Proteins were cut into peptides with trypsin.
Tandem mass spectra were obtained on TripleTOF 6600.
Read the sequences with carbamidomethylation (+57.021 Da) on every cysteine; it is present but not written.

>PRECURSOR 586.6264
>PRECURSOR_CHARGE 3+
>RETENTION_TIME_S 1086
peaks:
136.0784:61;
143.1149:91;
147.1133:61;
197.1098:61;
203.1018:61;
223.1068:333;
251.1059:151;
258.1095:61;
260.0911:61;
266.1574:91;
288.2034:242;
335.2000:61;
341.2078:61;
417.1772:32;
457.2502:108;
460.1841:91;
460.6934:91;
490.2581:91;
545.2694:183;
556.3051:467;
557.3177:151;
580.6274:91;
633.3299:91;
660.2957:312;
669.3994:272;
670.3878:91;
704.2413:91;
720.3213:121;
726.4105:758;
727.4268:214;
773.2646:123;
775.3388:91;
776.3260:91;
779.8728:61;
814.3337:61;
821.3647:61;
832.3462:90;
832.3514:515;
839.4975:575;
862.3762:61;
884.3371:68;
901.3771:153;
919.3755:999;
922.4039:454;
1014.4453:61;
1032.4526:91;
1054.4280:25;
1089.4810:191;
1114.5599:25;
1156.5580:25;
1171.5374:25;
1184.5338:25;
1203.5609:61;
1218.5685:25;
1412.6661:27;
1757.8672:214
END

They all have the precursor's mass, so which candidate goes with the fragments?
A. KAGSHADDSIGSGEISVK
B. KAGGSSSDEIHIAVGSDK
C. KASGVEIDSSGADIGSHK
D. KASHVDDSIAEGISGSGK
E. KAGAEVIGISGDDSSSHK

E, KAGAEVIGISGDDSSSHK. b and y ions matched in the spectrum: 2 for A, 2 for B, 2 for C, 2 for D and 14 for E.

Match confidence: 99%
Annotated peaks: 147.1133 [y_1+], 258.1095 [int(GAE)], 335.2000 [b_7++], 460.1841 [y_9++], 545.2694 [y_5+], 556.3051 [b_6+], 580.6274 [precursor-H2O+++], 660.2957 [y_6+], 669.3994 [b_7+], 726.4105 [b_8+], 779.8728 [y_16++], 814.3337 [y_8-H2O+], 832.3462 [y_8+], 839.4975 [b_9+], 901.3771 [y_9-H2O+], 919.3755 [y_9+], 1014.4453 [y_10-H2O+], 1032.4526 [y_10+], 1089.4810 [y_11+], 1184.5338 [y_12-H2O+], 1412.6661 [y_14-H2O+], 1757.8672 [precursor+]